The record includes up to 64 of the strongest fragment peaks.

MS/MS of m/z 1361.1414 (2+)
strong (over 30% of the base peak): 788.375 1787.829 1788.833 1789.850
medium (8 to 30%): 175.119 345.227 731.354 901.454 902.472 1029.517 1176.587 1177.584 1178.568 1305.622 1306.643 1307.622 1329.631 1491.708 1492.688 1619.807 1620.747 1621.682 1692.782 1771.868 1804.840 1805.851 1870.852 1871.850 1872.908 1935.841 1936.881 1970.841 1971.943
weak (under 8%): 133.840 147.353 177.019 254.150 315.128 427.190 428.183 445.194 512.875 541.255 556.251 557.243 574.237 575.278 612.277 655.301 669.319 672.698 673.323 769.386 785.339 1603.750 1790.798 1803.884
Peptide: ITGTNAEVM[Oxidation]PAQ[Deamidated]WEFQIGPC[Carbamidomethyl]EGIR
Confidence: high, 85%
Runners-up: none close
PTMs: oxidation on M9, deamidation on Q12 and carbamidomethylation on C20 | Chemical formula: C118H181N31O39S2 | Calculated mass: 2720.2574 Da | Precursor mass error: +4.0 ppm | Share of listed intensity explained: 53% | Bond coverage: 11 of 23 | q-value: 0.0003 | Protein match: Glutamine synthetase (Glul, P15105) | Residues: 190-213 | Stretches of unproven order: I1-M9, P10-A11, P19-E21, G22-I23
Peak identities: 175.12 (y1) | 254.15 (b3-H2O) | 315.13 (NAE internal) | 345.23 (y3) | 541.26 (b6-NH3) | 557.24 (PC[Carbamidomethyl]EGI internal) | 669.32 (b7-H2O) | 731.35 (y6) | 769.39 (b8-NH3) | 788.38 (y7) | 901.45 (y8) | 1029.52 (y9) | 1176.59 (y10) | 1177.58 (y10 iso1) | 1305.62 (y11) | 1491.71 (y12) | 1603.75 (y13-NH3) | 1620.75 (y13) | 1692.78 (b15) | 1788.83 (y15) | 1789.85 (y15 iso1)

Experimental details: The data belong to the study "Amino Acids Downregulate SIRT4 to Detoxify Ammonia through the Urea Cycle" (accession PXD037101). Source species: Mus musculus. The study asks how amino acids regulate ammonia removal and shows that SIRT4 removes lysine carbamylation from ornithine transcarbamylase (OTC K307) to inactivate it. These two runs are carbamyl-lysine-enriched peptide analyses of mouse liver, used to screen for carbamylated proteins. Sample conditions: material: liver; extract: carbamyl-lysine peptide immunoenrichment. The proteins were cleaved with trypsin. How were the spectra acquired? On Orbitrap Fusion Lumos, using HCD.